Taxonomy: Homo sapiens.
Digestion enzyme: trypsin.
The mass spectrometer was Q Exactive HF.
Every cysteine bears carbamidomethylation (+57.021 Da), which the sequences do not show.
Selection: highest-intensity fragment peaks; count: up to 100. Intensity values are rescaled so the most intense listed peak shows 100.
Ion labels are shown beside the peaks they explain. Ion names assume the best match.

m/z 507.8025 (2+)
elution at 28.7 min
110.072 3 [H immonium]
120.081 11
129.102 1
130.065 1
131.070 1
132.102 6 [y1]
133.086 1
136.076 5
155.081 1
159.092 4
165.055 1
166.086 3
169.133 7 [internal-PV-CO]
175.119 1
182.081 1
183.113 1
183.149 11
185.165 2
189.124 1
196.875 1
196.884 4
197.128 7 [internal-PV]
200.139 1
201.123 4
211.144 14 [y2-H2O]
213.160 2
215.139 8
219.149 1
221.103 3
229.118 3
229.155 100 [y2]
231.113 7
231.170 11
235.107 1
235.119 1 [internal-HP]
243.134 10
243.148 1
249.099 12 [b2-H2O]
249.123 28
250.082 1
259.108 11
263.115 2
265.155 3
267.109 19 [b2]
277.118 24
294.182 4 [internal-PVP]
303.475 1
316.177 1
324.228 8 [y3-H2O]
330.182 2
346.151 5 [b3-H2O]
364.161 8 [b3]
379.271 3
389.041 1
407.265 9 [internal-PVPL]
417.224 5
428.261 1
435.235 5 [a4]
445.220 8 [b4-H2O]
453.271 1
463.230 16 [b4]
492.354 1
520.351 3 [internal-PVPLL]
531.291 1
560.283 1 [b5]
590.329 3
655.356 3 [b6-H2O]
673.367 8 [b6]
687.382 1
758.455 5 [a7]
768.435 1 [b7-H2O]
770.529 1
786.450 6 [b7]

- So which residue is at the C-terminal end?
  L/I (leucine or isoleucine).

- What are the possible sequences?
  EHPVPLLPI
Estimated confidence: 99%
Could also be: none close

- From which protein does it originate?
  Hematopoietic lineage cell-specific protein (HCLS1, P14317), residues 322 to 330.